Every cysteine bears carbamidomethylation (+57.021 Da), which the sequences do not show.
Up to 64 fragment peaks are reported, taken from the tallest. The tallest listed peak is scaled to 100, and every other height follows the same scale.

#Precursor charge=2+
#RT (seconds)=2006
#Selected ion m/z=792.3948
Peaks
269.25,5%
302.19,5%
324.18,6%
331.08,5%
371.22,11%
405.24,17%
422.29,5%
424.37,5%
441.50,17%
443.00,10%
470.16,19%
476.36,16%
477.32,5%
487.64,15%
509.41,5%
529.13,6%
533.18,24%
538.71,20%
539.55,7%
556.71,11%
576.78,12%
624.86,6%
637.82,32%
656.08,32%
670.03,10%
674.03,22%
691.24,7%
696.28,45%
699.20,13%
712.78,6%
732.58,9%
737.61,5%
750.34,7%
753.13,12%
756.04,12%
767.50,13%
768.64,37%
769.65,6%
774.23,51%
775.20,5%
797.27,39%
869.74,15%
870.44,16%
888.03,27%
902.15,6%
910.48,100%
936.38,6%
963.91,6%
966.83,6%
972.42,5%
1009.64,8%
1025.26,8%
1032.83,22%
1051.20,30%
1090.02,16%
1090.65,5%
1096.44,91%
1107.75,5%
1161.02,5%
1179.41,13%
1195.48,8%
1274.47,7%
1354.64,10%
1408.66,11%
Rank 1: EGSDVSVITYGAMVR - very strong
Theoretical neutral mass: 1582.7661 Da
Error: +5.6 ppm
Matched intensity: 49%
Neutral mass: 1582.775 Da
Order not fixed by the main ion series: E1-G2, S3-D4, M13-R15
Fragment matches:
y3: 405.24
y4: 476.36
y5: 533.18
y6: 696.28
y7: 797.27
y8: 910.48
y9: 1009.64
y10: 1096.44
y11: 1195.48
y13(2+): 699.20
b7: 674.03
b10: 1051.20
b12: 1179.41
b5-18: 470.16
b9-18: 870.44
y12(2+) or b7-18: 656.08
y4 13C: 477.32

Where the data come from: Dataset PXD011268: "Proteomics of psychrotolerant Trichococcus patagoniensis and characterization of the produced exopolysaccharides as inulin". Organism(s): Trichococcus patagoniensis. The sample: strain: DSM 18806T; material: cells; treatment: growth at 30 °C; extract: French press lysate, in-gel tryptic digest; fraction: gel slice c. Proteins were cut into peptides with trypsin. MS2 spectra: CID, acquired on LTQ Orbitrap. Fragments were measured at unit resolution, so match them within 0.5 m/z.